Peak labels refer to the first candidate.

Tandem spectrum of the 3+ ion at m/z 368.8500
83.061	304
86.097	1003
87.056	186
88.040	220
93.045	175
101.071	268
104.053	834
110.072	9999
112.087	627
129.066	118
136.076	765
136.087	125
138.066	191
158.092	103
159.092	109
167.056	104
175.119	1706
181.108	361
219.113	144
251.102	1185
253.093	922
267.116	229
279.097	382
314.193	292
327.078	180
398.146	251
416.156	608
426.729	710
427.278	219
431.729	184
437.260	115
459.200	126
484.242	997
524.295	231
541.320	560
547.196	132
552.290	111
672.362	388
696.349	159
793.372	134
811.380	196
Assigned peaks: 86.10 imm. L/I; 87.06 imm. N; 88.04 imm. D; 104.05 imm. M; 110.07 imm. H; 112.09 imm. R-NH3; 136.08 imm. Y; 158.09 y1-NH3; 175.12 y1; 251.10 internal DY-CO; 253.09 b2; 279.10 internal DY; 314.19 y2-NH3; 398.15 b3-H2O; 416.16 b3; 426.73 y6++; 427.28 y3-NH3; 484.24 y7++; 541.32 y4-NH3; 547.20 b4; 672.36 y5-NH3
Candidate: HDYMNIRR
Match confidence: high
Modifications: none | Molecular formula: C46H73N17O13S | Monoisotopic mass: 1103.5294 Da | Precursor error: -1.2 ppm | Share of listed intensity explained: 86% | Bond coverage: 5 of 7 | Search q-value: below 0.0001 | From protein: Uncharacterized protein (LtaPh_1015100, A0A640KAA9)

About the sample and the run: The study covers Leishmania tarentolae and Trypanosoma cruzi cruzi. Cleavage enzyme: trypsin. The mass spectrometer was Q Exactive.